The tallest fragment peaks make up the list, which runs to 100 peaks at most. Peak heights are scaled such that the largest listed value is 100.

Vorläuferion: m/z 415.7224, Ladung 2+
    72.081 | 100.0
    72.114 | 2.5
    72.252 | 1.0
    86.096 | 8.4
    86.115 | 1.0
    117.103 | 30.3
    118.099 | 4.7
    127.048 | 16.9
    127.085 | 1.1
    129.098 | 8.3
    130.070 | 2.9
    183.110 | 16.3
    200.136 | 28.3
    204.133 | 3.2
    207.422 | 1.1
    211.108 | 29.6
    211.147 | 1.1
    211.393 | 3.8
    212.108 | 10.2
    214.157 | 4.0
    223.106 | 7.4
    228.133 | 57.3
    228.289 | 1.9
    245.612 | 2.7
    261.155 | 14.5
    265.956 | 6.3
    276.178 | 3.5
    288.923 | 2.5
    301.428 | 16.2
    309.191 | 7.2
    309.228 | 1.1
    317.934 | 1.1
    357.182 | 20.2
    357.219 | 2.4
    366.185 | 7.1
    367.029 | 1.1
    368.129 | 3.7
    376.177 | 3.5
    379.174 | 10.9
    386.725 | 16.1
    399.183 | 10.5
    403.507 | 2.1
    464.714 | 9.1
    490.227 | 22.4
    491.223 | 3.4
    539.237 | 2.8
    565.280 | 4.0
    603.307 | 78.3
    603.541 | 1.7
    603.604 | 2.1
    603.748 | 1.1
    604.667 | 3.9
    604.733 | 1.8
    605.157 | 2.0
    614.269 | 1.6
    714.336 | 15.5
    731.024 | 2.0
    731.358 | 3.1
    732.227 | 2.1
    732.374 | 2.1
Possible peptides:
1. VQINDGGK (prob. 99%)
Precursor mass error: +1.0 ppm
Share of listed intensity explained: 62%
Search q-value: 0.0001
Observed mass: 829.430 Da
Residues whose order the peaks leave open: G7-K8
Interpreted peaks:
imm V: 72.081
imm L/I: 86.096
a2: 200.136
y2: 204.133
b2-NH3: 211.108
b2: 228.133
y5^2: 245.612
y3: 261.155
y7-H2O^2: 357.182
y7^2: 366.185
y4: 376.177
y5: 490.227
y6: 603.307
y7-NH3: 714.336
y7: 731.358

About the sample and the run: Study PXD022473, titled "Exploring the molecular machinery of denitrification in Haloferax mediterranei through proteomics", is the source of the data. The analysed material came from Haloferax mediterranei ATCC 33500. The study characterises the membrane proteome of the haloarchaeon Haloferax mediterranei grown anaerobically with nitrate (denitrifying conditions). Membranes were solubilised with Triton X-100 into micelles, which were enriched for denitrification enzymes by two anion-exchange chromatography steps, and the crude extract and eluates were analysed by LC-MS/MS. Recorded for this sample: strain: R-4 (ATCC 33500); material: membrane fraction (detergent micelles); genotype: wild type; treatment: anaerobic with 50 mM nitrate (denitrifying); time: 6 days anaerobic incubation; medium: 20% salt water with 0.5% yeast extract; extract: Triton X-100 solubilised membrane proteins; method: reversed-phase peptide LC, positive ESI QTOF, Auto MS/MS. The proteins were cleaved with trypsin. Peptide fragmentation: CID.